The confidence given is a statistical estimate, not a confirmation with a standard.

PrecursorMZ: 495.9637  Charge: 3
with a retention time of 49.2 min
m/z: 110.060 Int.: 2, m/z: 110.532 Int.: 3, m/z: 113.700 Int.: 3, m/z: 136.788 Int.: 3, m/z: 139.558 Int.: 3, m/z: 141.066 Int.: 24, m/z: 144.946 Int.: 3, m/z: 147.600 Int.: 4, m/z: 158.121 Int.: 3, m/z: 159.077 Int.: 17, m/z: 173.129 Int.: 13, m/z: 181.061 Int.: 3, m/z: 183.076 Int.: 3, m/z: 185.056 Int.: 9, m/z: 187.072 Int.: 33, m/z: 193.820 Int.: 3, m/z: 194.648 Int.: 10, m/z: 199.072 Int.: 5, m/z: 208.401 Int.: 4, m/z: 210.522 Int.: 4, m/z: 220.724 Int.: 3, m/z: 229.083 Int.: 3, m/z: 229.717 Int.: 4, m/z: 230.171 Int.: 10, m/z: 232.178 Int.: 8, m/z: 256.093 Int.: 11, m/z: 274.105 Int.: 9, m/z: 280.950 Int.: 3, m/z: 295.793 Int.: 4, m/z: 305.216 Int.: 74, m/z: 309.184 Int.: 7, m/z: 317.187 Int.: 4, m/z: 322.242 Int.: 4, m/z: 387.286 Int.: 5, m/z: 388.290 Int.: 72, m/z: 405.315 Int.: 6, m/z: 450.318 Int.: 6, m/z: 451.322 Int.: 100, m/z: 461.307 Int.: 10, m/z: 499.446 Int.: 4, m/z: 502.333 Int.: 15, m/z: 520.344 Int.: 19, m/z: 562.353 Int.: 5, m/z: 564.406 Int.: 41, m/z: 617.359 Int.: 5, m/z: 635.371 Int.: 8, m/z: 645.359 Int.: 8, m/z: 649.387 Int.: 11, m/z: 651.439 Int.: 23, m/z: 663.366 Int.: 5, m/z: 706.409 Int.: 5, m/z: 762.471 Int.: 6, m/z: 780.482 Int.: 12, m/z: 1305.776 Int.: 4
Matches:
1) ADSK[+304.2071]ESLK[+304.2071]	99%
Modified residues: a TMTpro tag on K4 and a TMTpro tag on K8
Share of listed intensity explained: 53%
Measured neutral mass: 1484.869 Da
Order taken from the database: A1-D2
What each peak is: y1 451.322 | y2 564.406 | y3 651.439 | y4 780.482 | b2 187.072 | b3 274.105 | b4 706.409 | y4-H2O 762.471 | b3-H2O 256.093 | a2 159.077 | int(DSK[+304.2071]-H2O) 617.359 | int(DSK[+304.2071]) 635.371 | int(SK[+304.2071]E) 649.387 | intact tag 305.216

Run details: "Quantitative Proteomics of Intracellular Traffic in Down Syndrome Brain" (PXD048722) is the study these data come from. Organism of origin: Mus musculus. Experimental condition: strain: Ts65Dn x B6C3F1 offspring; material: cerebral cortex synaptic fraction; extract: Triton-insoluble synaptic fraction. Cleavage enzyme: trypsin. Acquisition was done on Orbitrap Fusion.